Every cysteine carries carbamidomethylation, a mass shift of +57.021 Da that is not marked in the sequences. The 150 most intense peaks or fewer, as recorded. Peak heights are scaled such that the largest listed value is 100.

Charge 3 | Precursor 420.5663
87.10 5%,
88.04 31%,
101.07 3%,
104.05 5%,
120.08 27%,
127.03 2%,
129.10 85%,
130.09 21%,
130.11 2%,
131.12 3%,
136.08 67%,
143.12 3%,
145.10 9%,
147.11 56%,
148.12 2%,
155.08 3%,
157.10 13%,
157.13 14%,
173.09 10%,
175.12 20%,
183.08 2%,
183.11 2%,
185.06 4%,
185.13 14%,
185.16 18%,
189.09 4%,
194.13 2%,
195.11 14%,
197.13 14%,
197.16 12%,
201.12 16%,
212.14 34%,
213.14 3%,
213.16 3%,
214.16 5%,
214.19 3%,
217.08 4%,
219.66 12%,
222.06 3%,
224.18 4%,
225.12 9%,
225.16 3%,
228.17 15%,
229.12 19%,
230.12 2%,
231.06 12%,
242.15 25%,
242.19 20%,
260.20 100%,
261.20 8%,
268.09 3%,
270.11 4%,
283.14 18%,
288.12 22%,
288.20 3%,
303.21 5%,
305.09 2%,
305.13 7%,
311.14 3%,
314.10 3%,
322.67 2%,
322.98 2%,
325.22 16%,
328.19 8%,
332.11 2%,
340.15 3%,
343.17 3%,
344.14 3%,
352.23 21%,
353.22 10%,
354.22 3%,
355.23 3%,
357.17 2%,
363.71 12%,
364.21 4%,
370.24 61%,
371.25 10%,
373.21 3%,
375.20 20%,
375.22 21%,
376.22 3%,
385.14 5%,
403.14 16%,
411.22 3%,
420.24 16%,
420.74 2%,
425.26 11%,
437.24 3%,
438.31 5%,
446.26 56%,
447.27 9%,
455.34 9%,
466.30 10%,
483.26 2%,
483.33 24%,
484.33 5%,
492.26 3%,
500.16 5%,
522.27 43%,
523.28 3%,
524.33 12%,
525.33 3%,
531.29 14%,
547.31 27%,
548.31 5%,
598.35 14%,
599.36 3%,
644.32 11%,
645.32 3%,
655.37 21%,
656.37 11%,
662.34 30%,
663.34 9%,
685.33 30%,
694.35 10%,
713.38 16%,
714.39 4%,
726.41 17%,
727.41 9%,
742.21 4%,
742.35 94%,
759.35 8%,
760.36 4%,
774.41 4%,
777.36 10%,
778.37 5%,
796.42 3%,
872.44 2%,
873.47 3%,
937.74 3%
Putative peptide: KIQIDN[+0.9840]TADIK
Confidence in the match: 99%
Next best: n/a
PTMs: deamidation on N6
Intensity explained: 46%
Source protein: Uncharacterized protein (PSYICH_LOCUS1702, A0A9P0CBI3)
Precursor neutral mass: 1258.677 Da
Fragment annotation: 147.11 -> y1, 260.20 -> y2, 375.22 -> y3, 446.26 -> y4, 547.31 -> y5, 662.34 -> y6, 777.36 -> y7, 242.19 -> b2, 370.24 -> b3, 483.33 -> b4, 598.35 -> b5, 713.38 -> b6, 129.10 -> y1-H2O, 130.09 -> y1-NH3, 644.32 -> y6-H2O, 322.67 -> y6-H2O 2+, 759.35 -> y7-H2O, 872.44 -> y8-H2O, 224.18 -> b2-H2O, 225.16 -> b2-NH3, 352.23 -> b3-H2O, 353.22 -> b3-NH3, 466.30 -> b4-NH3, 796.42 -> b7-H2O, 214.19 -> a2, 455.34 -> a4, 270.11 -> internal N[+0.9840]TA-H2O, 288.12 -> internal N[+0.9840]TA, 314.10 -> internal DN[+0.9840]T-H2O, 332.11 -> internal DN[+0.9840]T, 344.14 -> internal IDN[+0.9840], 355.23 -> internal IQI, 357.17 -> internal QID, 403.14 -> internal DN[+0.9840]TA, 88.04 -> imm(D), 101.07 -> imm(Q), 130.11 -> y1-H2O 13C, 148.12 -> y1 13C, 261.20 -> y2 13C, 371.25 -> b3 13C, 376.22 -> y3 13C, 447.27 -> y4 13C, 484.33 -> b4 13C, 663.34 -> y6 13C, 714.39 -> b6 13C, 760.36 -> y7-H2O 13C

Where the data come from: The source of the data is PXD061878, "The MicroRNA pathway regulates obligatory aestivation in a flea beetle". The sample material stems from Psylliodes chrysocephalus. The sample: material: whole body, adult females (pool of 4). Proteolysis: trypsin. Instrument: Q Exactive, HCD.